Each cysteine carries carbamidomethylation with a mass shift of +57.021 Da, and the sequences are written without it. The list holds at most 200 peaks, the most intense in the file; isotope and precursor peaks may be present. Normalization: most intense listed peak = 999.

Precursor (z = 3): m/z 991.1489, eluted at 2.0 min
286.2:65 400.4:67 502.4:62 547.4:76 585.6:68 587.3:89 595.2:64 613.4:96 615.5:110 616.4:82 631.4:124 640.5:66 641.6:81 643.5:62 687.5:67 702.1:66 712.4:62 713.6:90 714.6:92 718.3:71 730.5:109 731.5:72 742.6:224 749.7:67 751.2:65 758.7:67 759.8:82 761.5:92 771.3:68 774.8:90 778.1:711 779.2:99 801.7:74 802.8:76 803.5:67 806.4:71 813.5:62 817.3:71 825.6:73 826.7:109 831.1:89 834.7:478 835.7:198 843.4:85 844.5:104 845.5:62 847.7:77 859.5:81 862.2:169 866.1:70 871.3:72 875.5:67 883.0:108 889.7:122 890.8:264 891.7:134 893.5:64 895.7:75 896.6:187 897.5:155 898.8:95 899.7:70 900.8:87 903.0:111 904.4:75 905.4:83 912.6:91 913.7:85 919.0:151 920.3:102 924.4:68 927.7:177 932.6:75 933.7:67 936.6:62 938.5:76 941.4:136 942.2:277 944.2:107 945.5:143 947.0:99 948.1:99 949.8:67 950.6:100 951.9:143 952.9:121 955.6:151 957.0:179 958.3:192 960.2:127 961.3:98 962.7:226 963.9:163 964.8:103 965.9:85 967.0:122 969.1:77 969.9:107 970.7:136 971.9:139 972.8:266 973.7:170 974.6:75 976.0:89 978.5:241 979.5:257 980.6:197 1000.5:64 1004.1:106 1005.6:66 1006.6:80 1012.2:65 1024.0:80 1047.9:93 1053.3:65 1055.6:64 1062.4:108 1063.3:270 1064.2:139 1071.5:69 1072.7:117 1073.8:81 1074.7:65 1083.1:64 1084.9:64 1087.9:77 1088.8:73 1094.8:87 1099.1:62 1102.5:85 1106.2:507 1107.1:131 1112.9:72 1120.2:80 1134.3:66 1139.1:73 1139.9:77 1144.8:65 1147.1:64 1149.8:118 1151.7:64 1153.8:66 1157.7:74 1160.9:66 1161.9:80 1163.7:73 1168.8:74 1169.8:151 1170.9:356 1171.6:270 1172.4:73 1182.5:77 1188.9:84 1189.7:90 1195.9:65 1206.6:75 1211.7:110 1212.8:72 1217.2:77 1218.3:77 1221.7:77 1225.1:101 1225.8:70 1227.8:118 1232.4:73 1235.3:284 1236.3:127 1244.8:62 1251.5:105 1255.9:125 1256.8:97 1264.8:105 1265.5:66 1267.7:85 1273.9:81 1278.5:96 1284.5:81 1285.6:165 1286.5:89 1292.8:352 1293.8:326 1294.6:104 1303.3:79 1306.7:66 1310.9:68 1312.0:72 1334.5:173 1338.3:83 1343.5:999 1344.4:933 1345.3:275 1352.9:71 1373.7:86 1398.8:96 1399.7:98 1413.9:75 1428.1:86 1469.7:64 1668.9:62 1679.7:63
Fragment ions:
615.5  y5
730.5  y6 +D
843.4  y7 +L
742.6  y13^2+
778.1  y14^2+ +A
834.7  y15^2+ +I
1005.6  y18^2+ +QTI
1106.2  y20^2+ +SN
1170.9  y21^2+ +E
1292.8  y23^2+ +DE
1343.5  y24^2+ +T
286.2  b2 +VW
631.4  b5 +TDE
712.4  y6-H2O
1285.6  b11-H2O
1399.7  b12-NH3
1235.3  y22^2+ or b22^2+
1398.8  b25^2+ or b12-H2O
1286.5  b11-H2O 13C
Putative peptide: VWTDEESNQTIIAGM[Oxidation]GELHLDIIVDR via the M+1 peak
Conf.: low
Next best: VWTDEESNQ[Deamidated]TIIAGM[Oxidation]GELHLDIIVDR, very low; VWTDEESN[Deamidated]QTIIAGM[Oxidation]GELHLDIIVDR, very low
Measured neutral mass: 2970.425 Da (M+1 peak)

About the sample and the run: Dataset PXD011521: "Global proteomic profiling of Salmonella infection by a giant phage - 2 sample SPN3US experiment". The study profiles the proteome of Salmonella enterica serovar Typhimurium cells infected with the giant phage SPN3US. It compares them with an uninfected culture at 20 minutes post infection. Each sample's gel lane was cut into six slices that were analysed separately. The peptides result from digestion with trypsin. What were the spectra measured on? LTQ Orbitrap Velos. Fragment m/z values are accurate only to about 0.5.